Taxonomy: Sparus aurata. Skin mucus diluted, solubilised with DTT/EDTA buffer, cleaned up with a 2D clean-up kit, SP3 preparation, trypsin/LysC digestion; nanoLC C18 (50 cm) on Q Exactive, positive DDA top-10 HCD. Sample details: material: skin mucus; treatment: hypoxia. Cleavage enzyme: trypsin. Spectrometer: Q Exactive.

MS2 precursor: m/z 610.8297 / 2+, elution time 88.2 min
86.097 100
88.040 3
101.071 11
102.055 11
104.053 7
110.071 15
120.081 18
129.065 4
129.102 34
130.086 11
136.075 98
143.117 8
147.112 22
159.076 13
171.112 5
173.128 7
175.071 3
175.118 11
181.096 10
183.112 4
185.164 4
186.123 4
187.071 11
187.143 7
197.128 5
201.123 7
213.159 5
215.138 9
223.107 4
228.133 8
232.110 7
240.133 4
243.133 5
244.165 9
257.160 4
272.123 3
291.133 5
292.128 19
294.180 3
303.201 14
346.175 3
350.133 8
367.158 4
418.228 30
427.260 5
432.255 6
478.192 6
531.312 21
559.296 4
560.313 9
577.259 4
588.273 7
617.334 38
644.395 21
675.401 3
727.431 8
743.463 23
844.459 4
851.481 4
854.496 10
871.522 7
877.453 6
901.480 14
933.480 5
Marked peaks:
147.112	y1+ +K
303.201	y3+ +GV
418.228	y4+ +N(deam)
531.312	y5+ +L
644.395	y6+ +I
743.463	y7+ +V
871.522	y8+ +Q
187.071	b2+ +DA
350.133	b3+ +Y
478.192	b4+ +Q
577.259	b5+ +V
129.102	y1-H2O+
130.086	y1-NH3+
854.496	y8-NH3+
88.040	a1+
159.076	a2+
185.164	int(VI-CO)
213.159	int(VI)
228.133	int(QV)
272.123	int(N(deam)GV)
292.128	int(YQ)
86.097	imm. L/I
101.071	imm. Q
136.075	imm. Y
Candidate: DAYQVILN(deam)GVK
Probability: 0.99
Modifications: deamidation on N8; Chemical formula: C55H89N13O18; Explained intensity: 62%; Cleavages seen: 8 of 10; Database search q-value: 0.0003; From protein: Apoptosis inhibitor 5 (API5, A0A671XXL9); Protein's organism: Sparus aurata